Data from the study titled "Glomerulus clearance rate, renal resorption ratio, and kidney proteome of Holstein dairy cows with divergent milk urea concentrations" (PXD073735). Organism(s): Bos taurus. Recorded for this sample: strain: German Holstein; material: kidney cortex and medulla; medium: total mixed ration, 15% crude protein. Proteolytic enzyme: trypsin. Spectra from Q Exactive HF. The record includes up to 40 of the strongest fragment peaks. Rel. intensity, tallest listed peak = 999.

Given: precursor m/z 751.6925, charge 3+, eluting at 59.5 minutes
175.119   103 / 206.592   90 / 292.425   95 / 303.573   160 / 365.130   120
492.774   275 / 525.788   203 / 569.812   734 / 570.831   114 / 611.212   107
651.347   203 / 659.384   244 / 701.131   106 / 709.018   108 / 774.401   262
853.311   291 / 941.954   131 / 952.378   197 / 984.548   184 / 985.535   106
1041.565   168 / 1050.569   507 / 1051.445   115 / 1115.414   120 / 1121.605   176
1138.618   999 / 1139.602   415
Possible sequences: {"YQM[Oxidation]GDQNVYPGPIDNSGLLR": "90%"}
Molecular formula: C97H149N27O33S
Calculated monoisotopic mass: 2252.0532 Da
Precursor mass error: +1.1 ppm
Share of listed intensity explained: 64%
Backbone bonds with an ion: 9 of 19
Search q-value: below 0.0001
Source protein: Ubiquitin carboxyl-terminal hydrolase 15 (USP15, Q2HJE4)
Stretches of unproven order: Y1-D5, Q6-N7, P12-I13, N15-L19
Fragment ions: y1 = 175.119, y9^2+ = 492.774, y11^2+ = 569.812, b5 = 611.212, y12^2+ = 651.347, y6 = 659.384, y7 = 774.401, b7 = 853.311, b8 = 952.378, y9 = 984.548, y10 = 1041.565, b9-CH4SO = 1051.445, y11-NH3 = 1121.605, y11 = 1138.618